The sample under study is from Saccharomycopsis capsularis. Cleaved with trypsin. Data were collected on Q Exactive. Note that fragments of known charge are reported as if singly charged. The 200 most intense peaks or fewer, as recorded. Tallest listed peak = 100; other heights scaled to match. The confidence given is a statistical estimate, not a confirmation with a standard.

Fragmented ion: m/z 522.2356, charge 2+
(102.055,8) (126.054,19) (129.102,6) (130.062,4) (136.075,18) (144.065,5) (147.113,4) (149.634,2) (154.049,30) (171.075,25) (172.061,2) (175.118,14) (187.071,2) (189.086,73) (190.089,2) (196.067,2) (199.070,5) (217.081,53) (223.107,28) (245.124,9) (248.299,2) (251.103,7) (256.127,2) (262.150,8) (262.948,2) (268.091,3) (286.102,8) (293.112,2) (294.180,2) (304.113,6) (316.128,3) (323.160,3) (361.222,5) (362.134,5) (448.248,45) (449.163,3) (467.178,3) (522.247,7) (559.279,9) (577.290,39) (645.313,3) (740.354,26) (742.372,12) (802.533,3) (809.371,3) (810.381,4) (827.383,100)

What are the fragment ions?
175.118 is y1 +R, 262.150 is y2 +S, 361.222 is y3 +V, 448.248 is y4 +S, 577.290 is y5 +E, 740.354 is y6 +Y, 827.383 is y7 +S, 217.081 is b2 +SE, 304.113 is b3 +S, 467.178 is b4 +Y, 245.124 is y2-NH3, 559.279 is y5-H2O, 809.371 is y7-H2O, 199.070 is b2-H2O, 286.102 is b3-H2O, 449.163 is b4-H2O, 189.086 is a2, 223.107 is internal SY-CO, 251.103 is internal SY, 293.112 is internal YE, 102.055 is imm(E), 136.075 is imm(Y), 190.089 is a2 M+1

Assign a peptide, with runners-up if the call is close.
SESYESVSR (0.99)

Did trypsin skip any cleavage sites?
No, none.

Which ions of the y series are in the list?
y1, y2, y3, y4, y5, y6 and y7.

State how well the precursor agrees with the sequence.
A theoretical m/z of 522.2356 puts the error at -0.1 ppm.